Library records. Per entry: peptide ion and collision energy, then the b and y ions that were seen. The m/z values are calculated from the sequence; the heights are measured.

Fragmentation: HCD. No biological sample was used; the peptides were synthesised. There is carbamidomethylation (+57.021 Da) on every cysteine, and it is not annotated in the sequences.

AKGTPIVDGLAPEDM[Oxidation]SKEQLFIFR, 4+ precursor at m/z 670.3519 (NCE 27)
    175.1190=2 y1
    200.1394=2 b2
    228.1343=1 b5++
    257.1608=1 b3
    284.6763=1 b6++
    291.6736=1 y4++
    322.1874=4 y2
    334.2105=3 b7++
    348.2156=1 y5++
    358.2085=6 b4
    391.7240=2 b8++
    412.2449=1 y6++
    420.2347=10 b9++
    435.2714=4 y3
    455.2613=3 b5
    476.7767=9 b10++
    512.2953=8 b11++
    540.8137=1 y8++
    552.6081=93 y13+++
    560.8217=1 b12++
    568.3453=19 b6
    576.2872=16 y14+++
    576.2942=16 b17+++
    582.3398=7 y4
    584.3297=1 y9++
    625.3430=1 b13++
    632.9890=1 y16+++
    657.8474=3 y10++
    667.4138=5 b7
    695.4239=3 y5
    715.3608=7 y11++
    774.3997=1 y20+++
    779.8821=5 y12++
    782.4407=3 b8
    823.4825=2 y6
    828.4085=100 y13++
    839.4622=18 b9
    863.9271=21 y14++
    863.9376=21 b17++
    920.4691=2 y15++
    948.9799=5 y16++
    952.5462=14 b10
    992.4882=1 b19++
    1006.4933=7 y17++
    1023.5833=10 b11
    1056.0275=1 y18++
    1080.6200=1 y8
    1167.6521=1 y9
    1314.6875=1 y10
    1429.7144=1 y11
    1655.8098=1 y13

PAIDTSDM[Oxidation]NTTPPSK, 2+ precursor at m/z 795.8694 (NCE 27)
    147.1128=2 y1
    169.0972=31 b2
    234.1448=1 y2
    282.1812=15 b3
    331.1976=9 y3
    397.2082=21 b4
    428.2504=100 y4
    498.2558=5 b5
    529.2980=7 y5
    585.2878=2 b6
    597.7690=1 y11++
    630.3457=2 y6
    700.3148=5 b7
    711.8245=5 y13++
    744.3887=4 y7
    747.3430=1 y14++
    847.3502=1 b8
    891.4241=6 y8
    961.3931=2 b9
    1006.4510=8 y9
    1062.4408=2 b10
    1093.4830=15 y10
    1163.4885=18 b11
    1194.5306=16 y11
    1309.5576=24 y12
    1422.6417=13 y13
    1444.6261=1 b14
    1493.6788=4 y14

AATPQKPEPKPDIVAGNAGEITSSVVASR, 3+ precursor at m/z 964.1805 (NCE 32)
    143.0815=14 b2
    175.1190=22 y1
    244.1292=29 b3
    299.1714=5 b6++
    333.1881=10 y3
    432.2565=10 y4
    531.3250=6 y5
    618.3569=11 y6
    630.8328=6 b12++
    694.3882=8 b7
    705.3890=32 y7
    772.4276=10 b15++
    806.4366=80 y8
    823.4308=21 b8
    857.9598=8 b17++
    893.4783=17 b18++
    919.5208=48 y9
    920.4836=15 b9
    921.9814=14 y19++
    921.9891=14 b19++
    986.5104=19 b20++
    1034.5553=22 y21++
    1043.0524=13 b21++
    1048.5634=33 y10
    1048.5786=33 b10
    1105.5848=100 y11
    1147.6030=28 y23++
    1176.6219=41 y12
    1211.6505=9 y24++
    1290.6648=33 y13
    1324.2062=14 y26++
    1347.6863=72 y14
    1418.7234=65 y15
    1472.8108=7 b14
    1517.7919=14 y16
    1842.9556=7 y19
    1842.9708=7 b19

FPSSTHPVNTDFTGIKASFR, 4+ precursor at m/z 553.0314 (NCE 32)
    175.1190=18 y1
    245.1284=19 b2
    304.6794=14 y5++
    389.7321=11 y7++
    409.2194=12 y3
    440.2560=18 y8++
    480.2565=67 y4
    513.7902=21 y9++
    518.2755=71 y14+++
    563.9617=9 y15+++
    592.2725=11 b11++
    597.6443=12 y16+++
    608.3515=56 y5
    626.6550=15 y17+++
    655.6656=100 y18+++
    657.2991=21 b6
    678.8489=79 y12++
    688.0166=89 y19+++
    728.3832=14 y13++
    776.9095=96 y14++
    778.4570=49 y7
    845.4390=15 y15++
    879.5047=23 y8
    1026.5731=12 y9

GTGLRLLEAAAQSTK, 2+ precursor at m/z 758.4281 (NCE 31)
    147.1128=59 y1
    159.0764=2 b2
    216.0979=6 b3
    248.1605=68 y2
    329.1819=4 b4
    335.1925=100 y3
    356.2292=2 b7++
    420.7505=3 b8++
    456.2691=22 b9++
    463.2511=31 y4
    485.2831=14 b5
    491.7876=38 b10++
    516.2902=2 y10++
    527.3062=21 b11++
    534.2882=39 y5
    591.3355=6 b12++
    594.3408=3 y11++
    598.3671=5 b6
    605.3253=22 y6
    634.8515=11 b13++
    676.3624=40 y7
    679.3936=10 y13++
    685.3754=3 b14++
    711.4512=19 b7
    729.9174=3 y14++
    805.4050=18 y8
    840.4938=47 b8
    911.5309=34 b9
    918.4891=11 y9
    982.5680=65 b10
    1031.5731=12 y10
    1053.6051=81 b11
    1181.6637=67 b12
    1268.6957=33 b13
    1369.7434=19 b14

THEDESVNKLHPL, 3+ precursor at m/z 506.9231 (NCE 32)
    229.1547=100 y2
    239.1139=49 b2
    361.2214=6 y6++
    366.2136=11 y3
    368.1565=13 b3
    410.7556=1 y7++
    454.2716=3 y8++
    479.2976=5 y4
    483.1834=12 b4
    518.7929=1 y9++
    576.3064=3 y10++
    577.2778=4 b10++
    607.3926=8 y5
    612.2260=17 b5
    640.8277=9 y11++
    645.8073=13 b11++
    699.2580=23 b6
    721.4355=19 y6
    820.5040=3 y7
    907.5359=1 y8
    912.3694=1 b8
    1040.4644=1 b9
    1153.5483=1 b10

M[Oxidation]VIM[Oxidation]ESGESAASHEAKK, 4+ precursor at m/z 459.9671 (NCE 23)
    147.1128=3 y1
    247.1111=3 b2
    275.2078=1 y2
    310.1664=4 y9+++
    346.2449=1 y3
    350.1928=1 y6++
    360.1952=6 b3
    372.1878=4 y11+++
    385.7114=6 y7++
    401.1984=8 y12+++
    421.2299=8 y8++
    444.2126=6 y13+++
    464.7460=53 y9++
    475.2875=1 y4
    493.2244=2 y14+++
    507.2306=13 b4
    529.2673=16 y10++
    530.9191=4 y15+++
    557.7780=100 y11++
    601.2940=19 y12++
    612.3464=1 y5
    636.2731=14 b5
    665.8153=6 y13++
    699.3784=1 y6
    723.3052=3 b6
    770.4155=1 y7
    780.3267=3 b7
    909.3693=2 b8
    928.4847=1 y9

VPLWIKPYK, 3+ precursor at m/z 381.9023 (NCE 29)
    147.1128=30 y1
    197.1284=13 b2
    204.1181=8 y3++
    310.1761=13 y2
    407.2289=97 y3
    417.7473=25 y6++
    474.2893=29 y7++
    522.8157=57 y8++
    535.3239=56 y4
    648.4079=46 y5
    834.4872=100 y6
    947.5713=32 y7

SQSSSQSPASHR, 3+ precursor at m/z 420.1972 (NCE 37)
    175.1190=38 y1
    216.0979=40 b2
    284.1535=22 y5++
    303.1299=6 b3
    312.1779=15 y2
    399.2099=25 y3
    470.2470=37 y4
    567.2997=100 y5
    654.3318=35 y6

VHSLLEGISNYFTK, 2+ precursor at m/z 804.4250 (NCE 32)
    147.1128=20 y1
    237.1346=100 b2
    248.1605=13 y2
    324.1666=32 b3
    395.2289=11 y3
    437.2507=9 b4
    550.3348=11 b5
    558.2922=7 y4
    607.3142=6 b11++
    672.3351=9 y5
    754.8908=22 y13++
    759.3672=23 y6
    872.4512=5 y7
    929.4727=27 y8
    1058.5153=29 y9
    1171.5994=20 y10
    1213.6212=6 b11
    1284.6835=16 y11
    1371.7155=49 y12

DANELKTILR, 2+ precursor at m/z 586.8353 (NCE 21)
    175.1190=25 y1
    187.0713=6 b2
    288.2030=8 y2
    301.1143=7 b3
    430.1569=29 b4
    493.8033=41 y8++
    502.3347=45 y4
    529.3218=100 y9++
    543.2409=24 b5
    630.4297=46 y5
    743.5138=26 y6
    872.5564=7 y7
    998.5517=10 b9

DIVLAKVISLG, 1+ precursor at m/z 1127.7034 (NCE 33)
    189.1234=1 y2
    229.1183=23 b2
    276.1554=1 y3
    328.1867=96 b3
    389.2395=1 y4
    441.2708=70 b4
    512.3079=69 b5
    616.4028=13 y6
    640.4028=16 b6
    687.4399=6 y7
    739.4713=100 b7
    800.5240=3 y8
    852.5553=31 b8
    899.5924=1 y9
    939.5873=10 b9
    1052.6714=6 b10